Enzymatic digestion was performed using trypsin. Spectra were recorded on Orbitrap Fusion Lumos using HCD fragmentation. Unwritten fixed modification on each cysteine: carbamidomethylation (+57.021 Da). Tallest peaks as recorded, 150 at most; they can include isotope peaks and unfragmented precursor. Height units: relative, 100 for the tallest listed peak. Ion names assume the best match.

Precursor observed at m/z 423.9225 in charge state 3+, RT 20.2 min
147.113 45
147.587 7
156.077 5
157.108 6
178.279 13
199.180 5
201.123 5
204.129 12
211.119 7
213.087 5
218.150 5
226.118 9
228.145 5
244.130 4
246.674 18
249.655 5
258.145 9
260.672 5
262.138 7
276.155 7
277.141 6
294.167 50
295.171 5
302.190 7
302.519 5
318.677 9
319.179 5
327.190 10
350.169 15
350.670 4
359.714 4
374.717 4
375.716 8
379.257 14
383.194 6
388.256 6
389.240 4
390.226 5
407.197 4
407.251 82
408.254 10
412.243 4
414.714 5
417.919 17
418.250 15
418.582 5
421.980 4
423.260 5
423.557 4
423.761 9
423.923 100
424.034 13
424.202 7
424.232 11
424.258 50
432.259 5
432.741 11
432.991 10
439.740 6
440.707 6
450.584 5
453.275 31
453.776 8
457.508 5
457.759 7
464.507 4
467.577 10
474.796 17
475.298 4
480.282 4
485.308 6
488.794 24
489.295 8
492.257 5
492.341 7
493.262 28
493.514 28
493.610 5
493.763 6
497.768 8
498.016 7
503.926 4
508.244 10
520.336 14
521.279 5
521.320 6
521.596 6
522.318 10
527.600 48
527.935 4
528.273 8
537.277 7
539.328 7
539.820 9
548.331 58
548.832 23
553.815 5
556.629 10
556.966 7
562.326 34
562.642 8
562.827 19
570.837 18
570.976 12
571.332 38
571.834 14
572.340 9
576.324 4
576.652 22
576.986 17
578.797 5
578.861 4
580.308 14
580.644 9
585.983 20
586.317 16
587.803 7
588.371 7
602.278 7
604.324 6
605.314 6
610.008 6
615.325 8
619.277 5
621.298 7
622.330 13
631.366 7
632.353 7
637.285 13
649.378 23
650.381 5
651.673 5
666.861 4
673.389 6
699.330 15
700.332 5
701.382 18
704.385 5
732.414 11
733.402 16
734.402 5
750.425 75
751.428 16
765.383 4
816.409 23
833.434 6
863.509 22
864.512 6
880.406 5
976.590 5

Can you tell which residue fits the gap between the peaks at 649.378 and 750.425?
A difference of 101.047 is observed; it matches threonine (T), residue mass 101.048.

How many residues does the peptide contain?
Its length is 10 residues.

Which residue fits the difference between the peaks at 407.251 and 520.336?
Here the gap is 113.085, a match for leucine or isoleucine (L/I) with its residue mass of 113.084.

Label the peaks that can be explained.
y1 = 147.113 | b2^2 = 147.587 | b3^2 = 204.129 | int. RA = 228.145 | b4^2 = 260.672 | b2-18 = 276.155 | b2-17 = 277.141 | b2 = 294.167 | b2 13C = 295.171 | b5-18^2 = 302.190 | y6^2 = 375.716 | a3 = 379.257 | b3-18 = 389.240 | b3-17 = 390.226 | b3 = 407.251 | b3 13C = 408.254 | parent-18^3 = 417.919 | parent-18^3 13C = 418.250 | parent-18^3 13C2 = 418.582 | parent^3 = 423.923 | y7^2 = 432.259 | b7^2 = 453.275 | b7^2 13C = 453.776 | b8-17^2 = 480.282 | b8^2 = 488.794 | b8^2 13C = 489.295 | a4 = 492.341 | b4 = 520.336 | y4 = 521.320 | b9-17^2 = 553.815 | b9^2 = 562.326 | b9^2 13C = 562.827 | y5-17 = 632.353 | y5 = 649.378 | y5 13C = 650.381 | b6-17 = 732.414 | y6-17 = 733.402 | y6-17 13C = 734.402 | y6 = 750.425 | y6 13C = 751.428 | y7 = 863.509 | y7 13C = 864.512

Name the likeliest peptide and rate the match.
RHLLTQRAFK
Match probability: 0.99

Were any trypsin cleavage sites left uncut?
missed=2; after R1 and R7.

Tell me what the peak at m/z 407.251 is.
The ion at m/z 407.251 is b3, corresponding to the first 3 residues (RHL), charge 1+.